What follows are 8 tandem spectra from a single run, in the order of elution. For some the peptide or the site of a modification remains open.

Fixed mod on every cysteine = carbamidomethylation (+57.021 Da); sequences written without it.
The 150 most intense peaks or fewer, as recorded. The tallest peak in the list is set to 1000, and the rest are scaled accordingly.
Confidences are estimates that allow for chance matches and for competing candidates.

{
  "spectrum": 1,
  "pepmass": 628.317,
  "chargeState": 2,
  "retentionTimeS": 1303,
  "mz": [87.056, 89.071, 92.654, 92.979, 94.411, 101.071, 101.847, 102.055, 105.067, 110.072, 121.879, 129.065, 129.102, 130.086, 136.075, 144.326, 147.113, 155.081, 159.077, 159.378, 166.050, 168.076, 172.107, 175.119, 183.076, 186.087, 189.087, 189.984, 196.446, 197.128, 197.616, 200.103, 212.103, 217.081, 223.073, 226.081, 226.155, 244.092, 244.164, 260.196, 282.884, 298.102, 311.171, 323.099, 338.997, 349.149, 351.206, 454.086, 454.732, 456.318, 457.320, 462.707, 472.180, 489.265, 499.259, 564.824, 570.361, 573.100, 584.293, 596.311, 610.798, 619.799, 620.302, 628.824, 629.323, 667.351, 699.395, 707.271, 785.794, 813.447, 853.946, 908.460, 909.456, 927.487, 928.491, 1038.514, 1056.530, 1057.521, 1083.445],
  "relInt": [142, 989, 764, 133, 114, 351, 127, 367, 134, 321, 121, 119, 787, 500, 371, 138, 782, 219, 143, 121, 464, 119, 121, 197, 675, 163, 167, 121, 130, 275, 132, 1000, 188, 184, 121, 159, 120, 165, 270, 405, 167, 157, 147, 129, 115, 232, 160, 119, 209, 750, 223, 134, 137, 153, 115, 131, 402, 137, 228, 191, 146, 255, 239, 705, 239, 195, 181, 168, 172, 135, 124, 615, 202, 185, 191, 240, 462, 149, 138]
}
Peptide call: AQENNENPVIK (prob. 0.99)
Theoretical neutral mass: 1254.6204 Da; Organism: Sparus aurata; Neutral mass: 1254.619 Da
Marked peaks: b2 200.103, y1-H2O 129.102, y1 147.113, y4 456.318, b2-NH3 183.076, y1-NH3 130.086, y9 1056.530, y2 260.196, y5 570.361, imm. E 102.055, imm. Q 101.071, parent-NH3++ 619.799, y9-H2O 1038.514, parent-NH3++ isotope 620.302, y4 isotope 457.320, y8 isotope 928.491, y8 927.487, int NPV 311.171, imm. N 87.056, int NNEN 472.180, y7 813.447, a2 172.107

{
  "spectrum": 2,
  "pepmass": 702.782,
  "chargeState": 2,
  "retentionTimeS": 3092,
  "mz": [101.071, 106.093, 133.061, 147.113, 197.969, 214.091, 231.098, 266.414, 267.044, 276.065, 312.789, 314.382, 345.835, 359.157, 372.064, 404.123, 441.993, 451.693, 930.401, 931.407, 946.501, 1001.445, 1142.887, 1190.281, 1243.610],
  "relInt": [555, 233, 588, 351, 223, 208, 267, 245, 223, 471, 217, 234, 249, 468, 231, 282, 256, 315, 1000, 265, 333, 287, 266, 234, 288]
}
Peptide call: DCQAPDTFCYK (prob. 0.90)
Theoretical neutral mass: 1403.5486 Da; Organism: Sparus aurata; Neutral mass: 1403.549 Da
Marked peaks: y7 930.401, imm. Q 101.071, b2 276.065, y1 147.113, y8 1001.445, b3 404.123, y7 isotope 931.407

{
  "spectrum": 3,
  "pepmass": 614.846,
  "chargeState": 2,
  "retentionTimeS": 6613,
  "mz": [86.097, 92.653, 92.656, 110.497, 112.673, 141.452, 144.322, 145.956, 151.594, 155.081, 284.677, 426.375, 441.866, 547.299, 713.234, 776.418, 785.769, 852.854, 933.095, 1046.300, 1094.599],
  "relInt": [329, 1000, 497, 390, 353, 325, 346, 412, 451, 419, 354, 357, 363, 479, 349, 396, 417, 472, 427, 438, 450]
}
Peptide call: GPVPAFLPFQR (prob. 0.60); else something else (prob. 0.40)
Neutral mass: 1227.677 Da
Marked peaks: y4 547.299, b2 155.081, imm. L/I 86.097

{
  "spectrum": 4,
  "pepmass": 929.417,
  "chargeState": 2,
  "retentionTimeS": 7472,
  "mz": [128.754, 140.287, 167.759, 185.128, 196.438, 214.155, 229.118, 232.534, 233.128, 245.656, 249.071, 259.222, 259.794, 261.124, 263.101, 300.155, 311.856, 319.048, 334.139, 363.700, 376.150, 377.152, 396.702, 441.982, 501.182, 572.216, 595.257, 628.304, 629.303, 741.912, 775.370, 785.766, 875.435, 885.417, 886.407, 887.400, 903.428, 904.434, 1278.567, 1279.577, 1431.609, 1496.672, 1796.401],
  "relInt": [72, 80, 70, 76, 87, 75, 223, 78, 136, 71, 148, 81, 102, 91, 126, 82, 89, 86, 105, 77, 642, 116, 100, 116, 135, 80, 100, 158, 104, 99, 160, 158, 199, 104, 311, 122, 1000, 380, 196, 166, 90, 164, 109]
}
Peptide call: QLRDDFQPYDFALDD (prob. 0.90)
Theoretical neutral mass: 1856.8217 Da; Organism: Sparus aurata; Neutral mass: 1856.819 Da
Marked peaks: b7 903.428, int PYD 376.150, b7 isotope 904.434, b7-NH3 886.407, a7 875.435, b10 1278.567, b10 isotope 1279.577, b12 1496.672, b6 775.370, b5 628.304, y2 249.071, int PYD isotope 377.152, int DFA 334.139, b5 isotope 629.303, b7-H2O 885.417, int ALD 300.155, a2 214.155

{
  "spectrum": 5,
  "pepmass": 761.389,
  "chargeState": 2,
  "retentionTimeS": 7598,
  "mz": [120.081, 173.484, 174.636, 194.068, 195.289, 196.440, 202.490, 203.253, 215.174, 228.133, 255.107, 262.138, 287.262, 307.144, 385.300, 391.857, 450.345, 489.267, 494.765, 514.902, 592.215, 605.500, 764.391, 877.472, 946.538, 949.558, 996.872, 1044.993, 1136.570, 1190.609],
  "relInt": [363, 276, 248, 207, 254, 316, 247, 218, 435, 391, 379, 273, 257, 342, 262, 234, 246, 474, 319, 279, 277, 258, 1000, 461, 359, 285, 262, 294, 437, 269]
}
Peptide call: GGLSAMQLFQNLDK (prob. 0.90)
Theoretical neutral mass: 1520.7657 Da; Organism: Sparus aurata; Neutral mass: 1520.763 Da
Marked peaks: y6 764.391, y4 489.267, y7 877.472, y9 1136.570, b3 228.133, imm. F 120.081, y2 262.138

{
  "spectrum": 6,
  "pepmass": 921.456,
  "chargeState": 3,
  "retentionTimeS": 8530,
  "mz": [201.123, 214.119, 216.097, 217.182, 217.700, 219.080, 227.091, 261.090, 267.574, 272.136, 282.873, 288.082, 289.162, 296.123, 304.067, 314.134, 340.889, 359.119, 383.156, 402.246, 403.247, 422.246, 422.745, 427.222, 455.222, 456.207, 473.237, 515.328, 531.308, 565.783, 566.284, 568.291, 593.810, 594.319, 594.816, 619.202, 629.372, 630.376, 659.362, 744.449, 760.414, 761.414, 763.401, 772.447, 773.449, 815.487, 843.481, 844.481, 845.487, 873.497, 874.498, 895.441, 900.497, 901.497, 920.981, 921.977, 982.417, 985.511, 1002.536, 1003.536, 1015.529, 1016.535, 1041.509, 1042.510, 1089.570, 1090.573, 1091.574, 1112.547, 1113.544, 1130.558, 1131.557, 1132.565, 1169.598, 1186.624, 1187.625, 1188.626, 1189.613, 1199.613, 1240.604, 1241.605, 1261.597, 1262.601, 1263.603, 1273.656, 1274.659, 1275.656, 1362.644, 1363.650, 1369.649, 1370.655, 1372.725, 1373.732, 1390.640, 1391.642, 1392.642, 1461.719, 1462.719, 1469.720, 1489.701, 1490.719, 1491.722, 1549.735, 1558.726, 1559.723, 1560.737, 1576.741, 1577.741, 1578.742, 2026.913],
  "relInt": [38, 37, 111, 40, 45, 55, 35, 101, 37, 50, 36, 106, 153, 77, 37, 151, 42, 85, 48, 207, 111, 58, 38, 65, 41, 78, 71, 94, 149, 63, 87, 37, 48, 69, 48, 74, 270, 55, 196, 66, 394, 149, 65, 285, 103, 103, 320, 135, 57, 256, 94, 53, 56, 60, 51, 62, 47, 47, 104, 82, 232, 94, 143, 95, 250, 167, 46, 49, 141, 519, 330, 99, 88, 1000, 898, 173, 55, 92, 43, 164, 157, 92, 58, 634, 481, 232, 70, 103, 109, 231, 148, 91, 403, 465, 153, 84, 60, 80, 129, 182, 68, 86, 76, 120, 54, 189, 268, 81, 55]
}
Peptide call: RVFQQLAGDDMEVSPSELMNILNR (prob. 0.99)
Theoretical neutral mass: 2761.3527 Da; Organism: Sparus aurata; Neutral mass: 2761.346 Da
Marked peaks: y10 1186.624, y10 isotope 1187.625, y11 1273.656, b10 1130.558, y11 isotope 1274.659, b12 isotope 1391.642, b12 1390.640, y6 760.414, b10 isotope 1131.557, b7 843.481, b6 772.447, y5 629.372, b14 isotope 1577.741, y7 873.497, y9 1089.570, b9 1015.529, y11 2nd isotope 1275.656, y3 402.246, b5 659.362, b14 1576.741, y10 2nd isotope 1188.626, y9 isotope 1090.573, b11 1261.597, y2 289.162, b12 2nd isotope 1392.642, int PSE 314.134, y6 isotope 761.414, b4 531.308, y12 1372.725, b7 isotope 844.481, b13 1489.701, b14-NH3 1559.723, y3 isotope 403.247, int GDD 288.082, y8 1002.536, a12 isotope 1363.650, b6 isotope 773.449, a7 815.487, int ME 261.090, b10 2nd isotope 1132.565, y7 isotope 874.498, b9 isotope 1016.535, y4 515.328, b11 isotope 1262.601, y12 isotope 1373.732, y10-NH3 1169.598, b10++ isotope 566.284, int AGDD 359.119, a13 1461.719, y8 isotope 1003.536, b14 2nd isotope 1578.742, int PSE-H2O 296.123, b14-H2O 1558.726, a12 1362.644, a6 744.449, int PSEL 427.222, b10++ 565.783, b8 isotope 901.497, a13 isotope 1462.719, b11 2nd isotope 1263.603, b7++ 422.246, b7 2nd isotope 845.487, b8 900.497, y5 isotope 630.376, b14-NH3 isotope 1560.737, y2-NH3 272.136, b10-H2O 1112.547, y10++ 593.810, y8-NH3 985.511, y9 2nd isotope 1091.574, b7++ isotope 422.745

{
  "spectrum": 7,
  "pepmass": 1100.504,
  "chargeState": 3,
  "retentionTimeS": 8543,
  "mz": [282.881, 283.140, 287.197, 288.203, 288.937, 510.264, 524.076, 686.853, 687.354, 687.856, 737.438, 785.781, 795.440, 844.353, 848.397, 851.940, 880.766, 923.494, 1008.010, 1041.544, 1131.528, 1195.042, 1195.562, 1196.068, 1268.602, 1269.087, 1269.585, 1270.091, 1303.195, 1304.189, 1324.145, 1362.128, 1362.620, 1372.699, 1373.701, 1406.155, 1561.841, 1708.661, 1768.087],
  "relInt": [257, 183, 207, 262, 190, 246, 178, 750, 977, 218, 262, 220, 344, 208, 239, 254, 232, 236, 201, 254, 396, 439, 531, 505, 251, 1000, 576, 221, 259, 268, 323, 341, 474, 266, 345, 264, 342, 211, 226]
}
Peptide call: ASAFNSWFENAEEDLTDPVRCNSLEEIR (prob. 0.60); else something else (prob. 0.40)
Neutral mass: 3298.490 Da
Marked peaks: y11++ isotope 687.354, y11++ 686.853, y20++ 1195.042, y11 isotope 1373.701, y11 1372.699, y2 288.203, y11++ 2nd isotope 687.856

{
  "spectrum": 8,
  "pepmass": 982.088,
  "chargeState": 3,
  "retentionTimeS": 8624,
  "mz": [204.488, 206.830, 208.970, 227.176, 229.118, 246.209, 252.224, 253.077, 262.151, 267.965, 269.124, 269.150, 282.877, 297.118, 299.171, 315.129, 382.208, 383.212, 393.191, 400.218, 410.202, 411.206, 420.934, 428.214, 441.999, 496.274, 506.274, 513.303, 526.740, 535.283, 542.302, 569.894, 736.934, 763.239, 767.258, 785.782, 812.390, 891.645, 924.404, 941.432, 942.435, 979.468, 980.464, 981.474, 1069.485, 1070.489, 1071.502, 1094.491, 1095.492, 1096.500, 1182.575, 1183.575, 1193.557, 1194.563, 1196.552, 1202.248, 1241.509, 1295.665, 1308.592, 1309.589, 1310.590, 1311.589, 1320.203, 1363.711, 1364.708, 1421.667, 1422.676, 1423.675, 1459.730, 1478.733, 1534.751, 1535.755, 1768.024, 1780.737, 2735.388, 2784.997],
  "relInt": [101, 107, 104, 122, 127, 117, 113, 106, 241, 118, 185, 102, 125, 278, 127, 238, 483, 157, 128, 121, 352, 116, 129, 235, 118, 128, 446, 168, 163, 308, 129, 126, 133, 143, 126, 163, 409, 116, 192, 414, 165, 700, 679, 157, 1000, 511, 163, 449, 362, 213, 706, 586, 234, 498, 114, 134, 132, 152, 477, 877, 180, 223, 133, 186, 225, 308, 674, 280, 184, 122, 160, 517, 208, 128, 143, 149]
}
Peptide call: QNCFDDFQCAAEYLIQENYTTASR (prob. 0.90)
Theoretical neutral mass: 2943.2440 Da; Organism: Sparus aurata; Neutral mass: 2943.242 Da
Marked peaks: y9 1069.485, y10 1182.575, y10 isotope 1183.575, y9 isotope 1070.489, y8 941.432, y7 812.390, y5 535.283, y2 262.151, y8-NH3 924.404, y8 isotope 942.435, y9-NH3++ 526.740, y11 1295.665, b6-NH3 763.239
Looks chimeric with: EAGGILLDVDGGPFDLMSR [z=2] - b4 315.129, y3 393.191, b5 428.214, y4 506.274, y9 979.468, y10 1094.491, y11 1193.557, y12 1308.592, y13 1421.667, y14 1534.751

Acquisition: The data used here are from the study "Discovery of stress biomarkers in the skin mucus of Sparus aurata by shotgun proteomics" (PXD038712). Organism of origin: Sparus aurata. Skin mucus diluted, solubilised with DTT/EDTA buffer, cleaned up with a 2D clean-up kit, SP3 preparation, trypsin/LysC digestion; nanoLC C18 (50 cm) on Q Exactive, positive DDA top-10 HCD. Conditions of this sample: material: skin mucus; treatment: hypoxia. The protease used was trypsin. Analysis was carried out on Q Exactive.